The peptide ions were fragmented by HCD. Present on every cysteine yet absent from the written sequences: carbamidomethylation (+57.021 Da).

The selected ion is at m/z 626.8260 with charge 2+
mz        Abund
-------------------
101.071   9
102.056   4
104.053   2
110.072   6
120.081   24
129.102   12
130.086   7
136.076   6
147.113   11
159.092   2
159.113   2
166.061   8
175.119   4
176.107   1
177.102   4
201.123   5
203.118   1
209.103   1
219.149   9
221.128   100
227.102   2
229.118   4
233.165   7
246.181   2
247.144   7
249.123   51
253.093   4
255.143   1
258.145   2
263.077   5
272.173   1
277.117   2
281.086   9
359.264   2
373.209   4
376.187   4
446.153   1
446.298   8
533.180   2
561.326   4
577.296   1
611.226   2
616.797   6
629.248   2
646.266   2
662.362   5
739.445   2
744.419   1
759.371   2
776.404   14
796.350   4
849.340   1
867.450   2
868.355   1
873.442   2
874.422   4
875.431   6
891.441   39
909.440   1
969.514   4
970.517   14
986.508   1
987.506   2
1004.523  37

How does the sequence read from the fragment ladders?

The precursor's neutral mass is 1251.637 Da, given m/z 626.8260 and charge 2+.

Take water plus a proton (19.018) as the start and read the y series from the C-terminus:
y1 147.113: +128.095 = K
y2 246.181: +99.068 = V
y3 359.264: +113.083 = L/I
y4 446.298: +87.034 = S
y5 561.326: +115.028 = D
y6 662.362: +101.036 = T
y7 776.404: +114.042 = N
y8 891.441: +115.037 = D
y9 1004.523: +113.082 = L/I
Interval from the last y ion to the full peptide (MH+): 248.12 = possibly F + T (order not shown)

Sequence with mass gaps: [gap 248.12]LDNTDSLVK. Leu and Ile weigh the same, so both are written L.

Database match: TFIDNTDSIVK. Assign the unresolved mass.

TF weighs 248.116, for the gap of 248.12.
Calculated mass 1251.635 Da; observed 1251.637 Da.

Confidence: confident
Fragment annotation:
m/z 147.11: y1+
m/z 246.18: y2+
m/z 359.26: y3+
m/z 446.30: y4+
m/z 561.33: y5+
m/z 662.36: y6+
m/z 776.40: y7+
m/z 891.44: y8+
m/z 1004.52: y9+
m/z 249.12: b2+
m/z 129.10: y1-H2O+
m/z 130.09: y1-NH3+
m/z 874.42: y8-NH3+
m/z 986.51: y9-H2O+
m/z 987.51: y9-NH3+
m/z 221.13: a2+
m/z 201.12: int. SI
m/z 229.12: int. ID
m/z 376.19: int. FID
m/z 446.15: int. DNTD
m/z 120.08: Imm-F